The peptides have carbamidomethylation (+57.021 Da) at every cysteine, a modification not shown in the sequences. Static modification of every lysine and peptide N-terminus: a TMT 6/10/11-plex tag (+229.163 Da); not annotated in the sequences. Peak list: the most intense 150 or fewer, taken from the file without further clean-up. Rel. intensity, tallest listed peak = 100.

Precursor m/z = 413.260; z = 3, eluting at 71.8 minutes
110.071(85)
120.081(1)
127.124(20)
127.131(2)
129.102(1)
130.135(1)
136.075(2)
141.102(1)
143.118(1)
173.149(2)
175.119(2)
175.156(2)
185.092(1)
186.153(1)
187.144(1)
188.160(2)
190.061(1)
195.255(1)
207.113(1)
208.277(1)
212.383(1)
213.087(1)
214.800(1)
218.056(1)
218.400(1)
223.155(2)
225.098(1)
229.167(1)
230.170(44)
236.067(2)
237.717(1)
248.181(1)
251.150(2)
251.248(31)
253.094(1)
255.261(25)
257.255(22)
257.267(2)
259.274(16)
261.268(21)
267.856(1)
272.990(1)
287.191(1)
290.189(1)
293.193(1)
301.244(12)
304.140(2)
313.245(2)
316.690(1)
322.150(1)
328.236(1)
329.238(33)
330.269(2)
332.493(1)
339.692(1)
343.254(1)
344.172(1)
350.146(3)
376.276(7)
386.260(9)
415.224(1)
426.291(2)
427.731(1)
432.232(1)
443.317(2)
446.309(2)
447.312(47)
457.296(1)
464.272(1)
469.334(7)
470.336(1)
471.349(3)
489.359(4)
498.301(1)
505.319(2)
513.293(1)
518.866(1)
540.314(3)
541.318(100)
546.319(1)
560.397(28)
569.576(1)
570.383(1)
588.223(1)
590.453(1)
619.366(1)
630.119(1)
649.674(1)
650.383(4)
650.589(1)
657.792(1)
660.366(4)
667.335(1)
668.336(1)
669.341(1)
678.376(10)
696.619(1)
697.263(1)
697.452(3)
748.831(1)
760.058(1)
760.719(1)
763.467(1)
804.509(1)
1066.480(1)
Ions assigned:
mz,ion
110.071,Imm-H
127.124,tag reporter
127.131,tag reporter
130.135,tag reporter
185.092,int. PD-CO
213.087,int. PD
223.155,int. HL-CO
225.098,int. DH-CO
230.170,intact tag
251.150,int. HL
253.094,int. DH
301.244,a(1)
329.238,b(1)
339.692,b(4)^2
350.146,int. PDH
426.291,b(2)
447.312,y(2)
471.349,int. LK
541.318,b(3)
560.397,y(3)
650.383,a(4)
660.366,b(4)-H2O
678.376,b(4)
697.452,y(4)
Best candidate: VPDHLKA
Posterior probability: 95%
Modifications: only the fixed ones
Molecular formula: C51[13C]8H98N12[15N]2O14
Theoretical neutral mass: 1236.7596 Da
Bonds covered: 5 of 6
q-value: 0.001
Neutral mass: 1236.758 Da
Order taken from the database: K6-A7

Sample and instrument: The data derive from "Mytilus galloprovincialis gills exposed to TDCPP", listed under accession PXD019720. The biological source of the sample is Mytilus galloprovincialis. Experimental condition: run type: fraction series; material: gills; mixed conditions: control, solvent control (acetone) and TDCPP 10 µg/L at 7 and 28 days; extract: high pH reversed-phase peptide fraction; fraction: fraction 5. The sample was digested using trypsin. The measurements were made on LTQ Orbitrap Elite.